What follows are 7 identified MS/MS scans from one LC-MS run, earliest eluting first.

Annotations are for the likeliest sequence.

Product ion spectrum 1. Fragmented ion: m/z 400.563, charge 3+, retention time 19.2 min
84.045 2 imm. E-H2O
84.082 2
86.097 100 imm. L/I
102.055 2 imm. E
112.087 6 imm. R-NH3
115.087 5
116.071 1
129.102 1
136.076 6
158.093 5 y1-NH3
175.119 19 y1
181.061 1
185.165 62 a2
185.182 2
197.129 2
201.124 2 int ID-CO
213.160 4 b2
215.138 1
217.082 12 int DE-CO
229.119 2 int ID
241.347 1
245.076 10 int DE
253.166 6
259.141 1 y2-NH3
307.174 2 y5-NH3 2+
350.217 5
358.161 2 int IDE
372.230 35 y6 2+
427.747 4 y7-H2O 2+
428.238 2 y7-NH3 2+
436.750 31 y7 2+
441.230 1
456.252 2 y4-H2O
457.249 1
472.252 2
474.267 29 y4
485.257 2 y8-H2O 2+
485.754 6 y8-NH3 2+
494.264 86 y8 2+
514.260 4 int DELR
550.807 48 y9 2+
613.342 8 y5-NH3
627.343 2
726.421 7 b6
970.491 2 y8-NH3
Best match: VIDELRPTTR, 0.99

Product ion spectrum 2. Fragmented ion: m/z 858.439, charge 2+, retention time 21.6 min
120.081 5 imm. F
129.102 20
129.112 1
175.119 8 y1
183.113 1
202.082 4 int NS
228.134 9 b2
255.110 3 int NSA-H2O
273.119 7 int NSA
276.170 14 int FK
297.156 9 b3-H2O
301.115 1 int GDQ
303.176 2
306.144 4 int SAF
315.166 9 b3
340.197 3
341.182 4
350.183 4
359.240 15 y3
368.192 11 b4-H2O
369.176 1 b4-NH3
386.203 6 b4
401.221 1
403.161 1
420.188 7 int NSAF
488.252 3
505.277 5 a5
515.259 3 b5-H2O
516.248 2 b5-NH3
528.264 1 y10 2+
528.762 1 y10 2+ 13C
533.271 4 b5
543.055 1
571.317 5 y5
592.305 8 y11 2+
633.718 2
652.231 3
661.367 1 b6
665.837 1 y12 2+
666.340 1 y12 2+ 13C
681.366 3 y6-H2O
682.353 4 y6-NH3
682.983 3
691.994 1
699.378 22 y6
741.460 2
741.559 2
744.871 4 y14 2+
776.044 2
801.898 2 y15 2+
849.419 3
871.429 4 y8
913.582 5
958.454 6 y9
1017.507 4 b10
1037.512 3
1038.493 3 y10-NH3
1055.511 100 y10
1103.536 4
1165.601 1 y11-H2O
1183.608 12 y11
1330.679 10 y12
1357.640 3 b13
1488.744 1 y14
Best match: LNSAFKPSGDQPDAIR, 0.99

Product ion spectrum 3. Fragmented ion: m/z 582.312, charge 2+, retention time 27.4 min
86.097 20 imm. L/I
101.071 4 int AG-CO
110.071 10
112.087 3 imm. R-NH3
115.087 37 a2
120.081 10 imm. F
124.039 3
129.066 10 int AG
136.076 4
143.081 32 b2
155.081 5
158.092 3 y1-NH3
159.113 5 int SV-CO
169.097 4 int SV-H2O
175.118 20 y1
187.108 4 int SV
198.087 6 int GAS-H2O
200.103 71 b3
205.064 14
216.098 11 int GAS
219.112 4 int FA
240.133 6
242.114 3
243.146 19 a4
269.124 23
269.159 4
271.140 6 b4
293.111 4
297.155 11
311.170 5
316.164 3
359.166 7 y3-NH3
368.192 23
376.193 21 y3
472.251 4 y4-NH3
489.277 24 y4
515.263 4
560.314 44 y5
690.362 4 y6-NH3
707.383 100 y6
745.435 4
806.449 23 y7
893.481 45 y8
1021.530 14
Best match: AAGASVFALSNR, 0.99

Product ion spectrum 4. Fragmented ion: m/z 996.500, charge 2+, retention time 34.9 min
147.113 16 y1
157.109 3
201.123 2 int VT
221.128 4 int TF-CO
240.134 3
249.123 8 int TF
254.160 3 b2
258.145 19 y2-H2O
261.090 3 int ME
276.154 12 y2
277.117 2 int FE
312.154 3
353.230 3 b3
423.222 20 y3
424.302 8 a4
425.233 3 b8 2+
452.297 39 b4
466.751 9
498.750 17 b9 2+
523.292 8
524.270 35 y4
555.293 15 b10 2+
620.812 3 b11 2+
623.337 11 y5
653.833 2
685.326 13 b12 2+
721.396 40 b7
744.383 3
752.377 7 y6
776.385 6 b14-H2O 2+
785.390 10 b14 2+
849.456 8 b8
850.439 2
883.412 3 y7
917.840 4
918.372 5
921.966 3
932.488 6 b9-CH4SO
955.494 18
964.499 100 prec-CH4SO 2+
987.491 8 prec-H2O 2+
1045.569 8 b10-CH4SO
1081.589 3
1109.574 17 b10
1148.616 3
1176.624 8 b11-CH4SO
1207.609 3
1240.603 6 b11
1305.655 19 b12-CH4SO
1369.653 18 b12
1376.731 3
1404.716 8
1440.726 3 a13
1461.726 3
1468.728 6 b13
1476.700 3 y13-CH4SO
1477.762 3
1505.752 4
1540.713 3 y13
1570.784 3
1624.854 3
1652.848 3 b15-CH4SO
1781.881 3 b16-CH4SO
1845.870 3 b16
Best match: RPVVPGDQM[Oxidation]IMEVTFEK, 0.99

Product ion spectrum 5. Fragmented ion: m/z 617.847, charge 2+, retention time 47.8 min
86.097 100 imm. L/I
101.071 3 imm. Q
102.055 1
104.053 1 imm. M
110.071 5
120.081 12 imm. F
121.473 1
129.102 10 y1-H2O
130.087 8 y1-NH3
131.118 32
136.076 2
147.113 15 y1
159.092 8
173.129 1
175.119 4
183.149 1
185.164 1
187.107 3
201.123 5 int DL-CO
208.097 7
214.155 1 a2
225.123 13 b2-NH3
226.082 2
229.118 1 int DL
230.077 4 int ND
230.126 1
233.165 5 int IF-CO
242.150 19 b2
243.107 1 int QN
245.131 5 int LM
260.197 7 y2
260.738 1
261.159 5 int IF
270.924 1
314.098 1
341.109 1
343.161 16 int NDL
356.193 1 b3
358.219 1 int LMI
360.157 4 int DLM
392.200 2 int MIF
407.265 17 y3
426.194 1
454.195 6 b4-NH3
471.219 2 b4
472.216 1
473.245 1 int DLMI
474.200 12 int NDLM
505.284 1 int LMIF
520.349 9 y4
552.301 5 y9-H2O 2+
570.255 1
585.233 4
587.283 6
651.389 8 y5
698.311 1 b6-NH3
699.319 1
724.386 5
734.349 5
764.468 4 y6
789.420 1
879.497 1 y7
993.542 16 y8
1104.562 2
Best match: LQNDLMIFIK, 0.99

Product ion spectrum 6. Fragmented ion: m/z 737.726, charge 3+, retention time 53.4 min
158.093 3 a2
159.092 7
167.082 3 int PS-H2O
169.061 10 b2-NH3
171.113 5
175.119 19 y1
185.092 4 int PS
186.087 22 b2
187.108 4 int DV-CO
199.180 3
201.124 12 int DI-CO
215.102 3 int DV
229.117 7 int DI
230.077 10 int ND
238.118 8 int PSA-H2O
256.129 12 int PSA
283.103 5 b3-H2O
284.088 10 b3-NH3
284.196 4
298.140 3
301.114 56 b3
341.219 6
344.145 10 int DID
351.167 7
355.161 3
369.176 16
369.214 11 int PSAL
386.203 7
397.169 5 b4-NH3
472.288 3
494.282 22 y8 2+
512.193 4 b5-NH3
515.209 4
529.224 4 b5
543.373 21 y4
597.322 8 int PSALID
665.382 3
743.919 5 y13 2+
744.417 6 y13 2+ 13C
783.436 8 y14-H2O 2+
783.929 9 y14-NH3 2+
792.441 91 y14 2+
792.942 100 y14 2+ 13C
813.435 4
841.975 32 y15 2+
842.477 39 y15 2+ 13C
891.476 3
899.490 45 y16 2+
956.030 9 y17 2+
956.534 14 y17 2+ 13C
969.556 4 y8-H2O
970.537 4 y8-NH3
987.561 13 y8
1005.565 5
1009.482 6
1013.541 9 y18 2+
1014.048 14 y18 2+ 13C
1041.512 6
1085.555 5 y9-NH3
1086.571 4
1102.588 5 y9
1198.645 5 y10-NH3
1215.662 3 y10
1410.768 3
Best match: ANDIDVPSALIDSEIDVLRR, 0.99

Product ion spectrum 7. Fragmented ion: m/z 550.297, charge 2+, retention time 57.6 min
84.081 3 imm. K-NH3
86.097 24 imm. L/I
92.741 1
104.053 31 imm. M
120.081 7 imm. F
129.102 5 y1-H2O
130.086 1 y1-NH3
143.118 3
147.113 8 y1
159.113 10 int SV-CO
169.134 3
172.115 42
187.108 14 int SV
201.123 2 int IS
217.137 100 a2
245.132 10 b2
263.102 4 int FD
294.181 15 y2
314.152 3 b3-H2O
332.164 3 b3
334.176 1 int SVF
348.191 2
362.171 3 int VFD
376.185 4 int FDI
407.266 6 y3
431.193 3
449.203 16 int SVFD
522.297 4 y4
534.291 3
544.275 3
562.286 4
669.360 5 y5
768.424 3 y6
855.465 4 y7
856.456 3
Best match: MISVFDIFK, 0.99

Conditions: organism=Salmonella enterica subsp. enterica serovar Cerro. Pull-down of proteins from Salmonella enterica serovar Cerro 87 lysate using biotinylated DNA probes with or without phosphorothioate (PT) modification. The design compares proteins bound to the PT-modified probe (B12) with those bound to the non-PT probe (B34), which has the same sequence. Streptavidin bead pull-down with biotinylated DNA probes, SDS-PAGE, in-gel trypsin digestion, Strata X desalting, nano-LC C18 (44 min gradient), Q Exactive HCD MS/MS, Mascot search. Recorded for this sample: strain: Cerro 87; material: cell lysate pull-down; medium: LB; treatment: PT-modified DNA probe B12 pull-down. Digestion: trypsin. These spectra were measured on Q Exactive.